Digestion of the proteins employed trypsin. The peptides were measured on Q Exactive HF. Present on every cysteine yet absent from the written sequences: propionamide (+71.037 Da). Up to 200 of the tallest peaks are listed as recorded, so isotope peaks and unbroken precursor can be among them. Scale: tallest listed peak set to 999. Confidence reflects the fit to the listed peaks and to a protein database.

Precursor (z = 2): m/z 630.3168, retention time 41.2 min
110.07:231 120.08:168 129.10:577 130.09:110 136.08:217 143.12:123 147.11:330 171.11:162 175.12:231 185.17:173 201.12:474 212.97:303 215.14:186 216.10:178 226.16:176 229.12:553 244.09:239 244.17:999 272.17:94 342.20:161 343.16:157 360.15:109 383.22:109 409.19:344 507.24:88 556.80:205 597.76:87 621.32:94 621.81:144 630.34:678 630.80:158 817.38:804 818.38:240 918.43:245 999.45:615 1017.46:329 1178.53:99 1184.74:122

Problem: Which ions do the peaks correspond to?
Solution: y1 175.12, y3 383.22, y6 817.38, y6++ 409.19, y7 918.43, b2 229.12, b3 342.20, a2 201.12, imm(H) 110.07, imm(Y) 136.08, y6 isotope 818.38

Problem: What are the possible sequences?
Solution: DLLTPCYHAR
Est. probability: 95%